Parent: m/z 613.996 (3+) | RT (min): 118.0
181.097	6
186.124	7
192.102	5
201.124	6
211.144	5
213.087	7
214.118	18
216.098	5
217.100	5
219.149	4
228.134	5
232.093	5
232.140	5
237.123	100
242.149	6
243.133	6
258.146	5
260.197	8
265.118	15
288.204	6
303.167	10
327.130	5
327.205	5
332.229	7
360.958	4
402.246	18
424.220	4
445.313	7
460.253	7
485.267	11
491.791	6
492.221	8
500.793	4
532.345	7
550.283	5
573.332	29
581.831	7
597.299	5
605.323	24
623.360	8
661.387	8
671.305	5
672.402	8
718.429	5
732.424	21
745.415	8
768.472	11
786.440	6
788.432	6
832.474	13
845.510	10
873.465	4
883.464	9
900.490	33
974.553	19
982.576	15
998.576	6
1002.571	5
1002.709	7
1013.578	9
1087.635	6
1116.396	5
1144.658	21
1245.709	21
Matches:
1. TYSSGVTGLEIAESIGKK (0.99)
Mods: none; Elemental formula: C80H134N20O29; Explained intensity: 40%; Bond coverage: 11 of 17; Taxon: Chlorobaculum tepidum; Measured neutral mass: 1838.966 Da; Residues whose order the peaks leave open: T1-Y2, S3-V6, G16-K18
Labelled peaks: 332.229 [y3], 445.313 [y4], 532.345 [y5], 661.387 [y6], 732.424 [y7], 845.510 [y8], 974.553 [y9], 1087.635 [y10], 1144.658 [y11], 1245.709 [y12], 623.360 [y12++], 788.432 [y16++], 265.118 [b2], 237.123 [a2], 232.093 [internal SSG], 258.146 [internal GVT]

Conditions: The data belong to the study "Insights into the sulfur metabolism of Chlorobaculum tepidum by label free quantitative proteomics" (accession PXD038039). The sample analysed here came from Chlorobaculum tepidum TLS. Proteolytic enzyme: trypsin. Fragmentation | HCD.